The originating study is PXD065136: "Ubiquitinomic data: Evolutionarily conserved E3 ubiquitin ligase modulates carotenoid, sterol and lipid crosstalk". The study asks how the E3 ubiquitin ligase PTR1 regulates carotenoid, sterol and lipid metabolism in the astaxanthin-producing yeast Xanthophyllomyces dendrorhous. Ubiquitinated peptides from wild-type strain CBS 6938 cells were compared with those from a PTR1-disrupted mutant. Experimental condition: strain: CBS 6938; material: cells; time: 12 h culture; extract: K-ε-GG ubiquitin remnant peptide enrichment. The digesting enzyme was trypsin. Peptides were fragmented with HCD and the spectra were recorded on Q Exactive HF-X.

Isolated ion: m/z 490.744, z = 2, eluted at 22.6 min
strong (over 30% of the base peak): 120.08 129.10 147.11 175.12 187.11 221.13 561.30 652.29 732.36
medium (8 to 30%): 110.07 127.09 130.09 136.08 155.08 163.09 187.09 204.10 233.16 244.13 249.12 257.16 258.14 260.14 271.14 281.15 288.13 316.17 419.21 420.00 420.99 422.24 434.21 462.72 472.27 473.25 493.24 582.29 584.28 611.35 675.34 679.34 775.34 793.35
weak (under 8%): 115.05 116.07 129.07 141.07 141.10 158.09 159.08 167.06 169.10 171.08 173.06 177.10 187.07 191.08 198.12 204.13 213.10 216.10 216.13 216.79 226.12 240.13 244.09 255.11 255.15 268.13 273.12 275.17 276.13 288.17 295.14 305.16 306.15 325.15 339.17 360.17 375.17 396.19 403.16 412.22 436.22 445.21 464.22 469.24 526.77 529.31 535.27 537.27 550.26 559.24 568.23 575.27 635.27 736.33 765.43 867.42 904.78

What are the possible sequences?
TFGNPTSTR
ID confidence: 0.95
Could also be: none found

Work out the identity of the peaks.
221.13 = a2 | 732.36 = y7 | 561.30 = y5 | 120.08 = immonium F | 175.12 = y1 | 249.12 = b2 | 288.13 = b3-H2O | 675.34 = y6 | 281.15 = y5²⁺ | 306.15 = b3 | 158.09 = y1-NH3 | 403.16 = b4-NH3

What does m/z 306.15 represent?
The peak at m/z 306.15 is assigned to b3, which represents the first 3 residues (TFG), charge 1+.

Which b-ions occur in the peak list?
b2 and b3.